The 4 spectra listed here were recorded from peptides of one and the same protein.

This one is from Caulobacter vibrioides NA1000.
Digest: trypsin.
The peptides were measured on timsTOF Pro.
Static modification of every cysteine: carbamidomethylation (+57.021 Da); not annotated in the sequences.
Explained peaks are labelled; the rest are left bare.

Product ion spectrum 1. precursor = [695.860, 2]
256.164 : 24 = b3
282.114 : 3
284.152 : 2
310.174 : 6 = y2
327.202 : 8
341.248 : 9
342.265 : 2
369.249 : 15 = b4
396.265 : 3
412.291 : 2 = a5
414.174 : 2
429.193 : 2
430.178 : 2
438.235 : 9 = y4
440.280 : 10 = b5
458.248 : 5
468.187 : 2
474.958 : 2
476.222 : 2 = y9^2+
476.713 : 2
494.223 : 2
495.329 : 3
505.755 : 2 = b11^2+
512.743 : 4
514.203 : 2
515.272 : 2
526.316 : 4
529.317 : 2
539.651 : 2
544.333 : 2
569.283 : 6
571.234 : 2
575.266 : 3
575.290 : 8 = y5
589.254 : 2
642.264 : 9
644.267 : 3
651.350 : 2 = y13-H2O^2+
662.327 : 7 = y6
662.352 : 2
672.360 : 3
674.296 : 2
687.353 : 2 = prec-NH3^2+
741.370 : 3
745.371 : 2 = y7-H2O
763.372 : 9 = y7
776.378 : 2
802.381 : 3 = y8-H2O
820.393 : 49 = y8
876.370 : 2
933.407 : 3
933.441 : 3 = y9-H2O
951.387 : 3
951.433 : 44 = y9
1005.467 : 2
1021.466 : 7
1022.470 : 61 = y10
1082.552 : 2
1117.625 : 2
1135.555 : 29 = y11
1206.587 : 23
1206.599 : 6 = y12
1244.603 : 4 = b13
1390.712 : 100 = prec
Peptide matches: {"ALAIAMGTSHGAYK": "99%"}

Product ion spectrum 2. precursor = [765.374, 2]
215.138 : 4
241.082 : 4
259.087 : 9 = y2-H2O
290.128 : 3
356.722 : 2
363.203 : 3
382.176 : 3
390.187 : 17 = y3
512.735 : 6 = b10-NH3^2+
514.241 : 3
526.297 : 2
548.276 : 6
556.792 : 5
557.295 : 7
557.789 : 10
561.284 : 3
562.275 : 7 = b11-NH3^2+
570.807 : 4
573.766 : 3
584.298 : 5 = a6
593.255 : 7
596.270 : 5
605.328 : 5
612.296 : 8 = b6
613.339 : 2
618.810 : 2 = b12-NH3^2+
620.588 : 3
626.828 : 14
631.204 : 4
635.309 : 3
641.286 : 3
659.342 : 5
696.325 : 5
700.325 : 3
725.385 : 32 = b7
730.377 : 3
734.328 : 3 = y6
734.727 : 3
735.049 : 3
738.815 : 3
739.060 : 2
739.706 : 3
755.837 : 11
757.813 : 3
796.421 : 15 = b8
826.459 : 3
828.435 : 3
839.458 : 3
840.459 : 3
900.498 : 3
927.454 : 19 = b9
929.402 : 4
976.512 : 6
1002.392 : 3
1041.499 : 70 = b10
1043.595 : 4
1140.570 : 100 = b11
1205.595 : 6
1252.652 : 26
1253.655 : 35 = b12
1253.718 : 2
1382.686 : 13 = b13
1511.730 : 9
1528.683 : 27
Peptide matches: {"KPDGDVLAMNVIEE": "99%"}

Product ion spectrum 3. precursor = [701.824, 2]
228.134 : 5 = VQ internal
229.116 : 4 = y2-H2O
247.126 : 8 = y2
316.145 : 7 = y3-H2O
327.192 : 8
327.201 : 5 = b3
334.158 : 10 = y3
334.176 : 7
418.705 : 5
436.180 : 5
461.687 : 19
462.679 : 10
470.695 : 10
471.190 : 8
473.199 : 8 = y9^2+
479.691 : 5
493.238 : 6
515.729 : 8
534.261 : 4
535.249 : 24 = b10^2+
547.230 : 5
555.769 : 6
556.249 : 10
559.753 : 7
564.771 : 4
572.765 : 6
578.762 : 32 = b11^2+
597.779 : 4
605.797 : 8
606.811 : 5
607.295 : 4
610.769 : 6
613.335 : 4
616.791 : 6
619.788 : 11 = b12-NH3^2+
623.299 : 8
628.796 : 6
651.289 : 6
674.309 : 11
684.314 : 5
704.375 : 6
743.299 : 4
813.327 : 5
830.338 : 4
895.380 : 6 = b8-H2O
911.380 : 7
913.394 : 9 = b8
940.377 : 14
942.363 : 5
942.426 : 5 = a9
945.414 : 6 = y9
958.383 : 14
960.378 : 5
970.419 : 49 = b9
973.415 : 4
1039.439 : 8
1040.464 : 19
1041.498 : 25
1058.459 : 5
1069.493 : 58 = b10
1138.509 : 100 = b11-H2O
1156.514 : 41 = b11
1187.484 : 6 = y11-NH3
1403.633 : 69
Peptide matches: {"VVQMAHSCGVSVE": "99%"}

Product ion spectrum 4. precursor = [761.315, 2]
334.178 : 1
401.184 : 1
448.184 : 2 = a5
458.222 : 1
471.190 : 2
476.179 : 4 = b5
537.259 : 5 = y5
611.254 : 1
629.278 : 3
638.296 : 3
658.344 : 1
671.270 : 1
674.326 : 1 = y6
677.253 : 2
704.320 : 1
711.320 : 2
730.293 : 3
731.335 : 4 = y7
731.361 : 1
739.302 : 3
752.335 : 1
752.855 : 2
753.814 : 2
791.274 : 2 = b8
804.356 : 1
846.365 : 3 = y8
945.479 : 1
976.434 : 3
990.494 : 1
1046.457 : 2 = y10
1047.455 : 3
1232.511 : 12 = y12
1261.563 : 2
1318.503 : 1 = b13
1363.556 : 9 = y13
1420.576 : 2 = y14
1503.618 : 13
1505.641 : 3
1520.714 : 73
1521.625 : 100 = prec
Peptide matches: {"TGMGEAEDGHGFEGK": "99%"}

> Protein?
Fructose-1,6-bisphosphate aldolase (CCNA_03360, A0A0H3CBD8).

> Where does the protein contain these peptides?
VVQMAHSCGVSVE (128-140), TGMGEAEDGHGFEGK (151-165), ALAIAMGTSHGAYK (189-202), KPDGDVLAMNVIEE (206-219).

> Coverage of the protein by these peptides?
They account for 56 of the protein's 363 residues (15%).